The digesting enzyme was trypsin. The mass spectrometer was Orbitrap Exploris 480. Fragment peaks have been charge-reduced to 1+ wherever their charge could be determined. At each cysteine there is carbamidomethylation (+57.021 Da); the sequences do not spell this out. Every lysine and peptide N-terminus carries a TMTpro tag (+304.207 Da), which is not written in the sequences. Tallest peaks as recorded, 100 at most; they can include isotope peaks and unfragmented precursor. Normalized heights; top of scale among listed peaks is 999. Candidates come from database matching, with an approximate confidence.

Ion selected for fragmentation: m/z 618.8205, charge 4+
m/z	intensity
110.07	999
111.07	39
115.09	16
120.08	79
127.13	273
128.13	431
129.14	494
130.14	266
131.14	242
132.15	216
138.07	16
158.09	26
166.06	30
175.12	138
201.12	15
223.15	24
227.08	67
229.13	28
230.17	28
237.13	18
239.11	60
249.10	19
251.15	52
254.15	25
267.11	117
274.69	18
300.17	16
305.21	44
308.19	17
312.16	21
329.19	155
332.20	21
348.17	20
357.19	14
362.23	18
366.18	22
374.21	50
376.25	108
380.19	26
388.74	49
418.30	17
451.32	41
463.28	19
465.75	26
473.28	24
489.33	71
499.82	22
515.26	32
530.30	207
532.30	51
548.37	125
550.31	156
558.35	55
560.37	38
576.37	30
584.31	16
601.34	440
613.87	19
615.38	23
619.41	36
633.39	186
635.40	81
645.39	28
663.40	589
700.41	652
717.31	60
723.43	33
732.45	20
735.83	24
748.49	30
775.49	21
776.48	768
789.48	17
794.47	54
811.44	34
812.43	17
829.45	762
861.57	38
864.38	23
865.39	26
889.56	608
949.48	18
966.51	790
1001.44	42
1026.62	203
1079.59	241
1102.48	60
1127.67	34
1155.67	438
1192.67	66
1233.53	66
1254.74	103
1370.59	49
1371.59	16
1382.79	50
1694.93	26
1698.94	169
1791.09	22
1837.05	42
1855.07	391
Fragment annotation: 175.12 -> y1 +R, 329.19 -> y3 +GP, 515.26 -> y5 +AD, 717.31 -> y7 +SD, 864.38 -> y8 +F, 1001.44 -> y9 +H, 1102.48 -> y10 +T, 1233.53 -> y11 +M, 1370.59 -> y12 +H, 376.25 -> b1 +A, 489.33 -> b2 +I, 576.37 -> b3 +S, 633.39 -> b4 +G, 732.45 -> b5 +V, 789.48 -> b6 +G, 158.09 -> y1-NH3, 312.16 -> y3-NH3, 558.35 -> b3-H2O, 615.38 -> b4-H2O, 548.37 -> a3, 110.07 -> immonium H, 120.08 -> immonium F, 305.21 -> cleaved tag, 127.13 -> reporter ion, 128.13 -> reporter ion, 129.14 -> reporter ion, 130.14 -> reporter ion, 131.14 -> reporter ion, 132.15 -> reporter ion, 111.07 -> immonium H M+1, 1371.59 -> y12 M+1
Matches:
  AISGVGTIVHMTHFSDADGPR, 99%
Modifications: only the fixed ones | Elemental formula: C101[13C]7H171N29[15N]2O33S | Monoisotopic mass: 2471.2552 Da | Explained intensity: 35% | Backbone bonds with an ion: 15 of 20 | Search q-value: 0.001 | Measured neutral mass: 2471.253 Da | Stretches of unproven order: T7-V9, S15-D16, A17-D18, G19-P20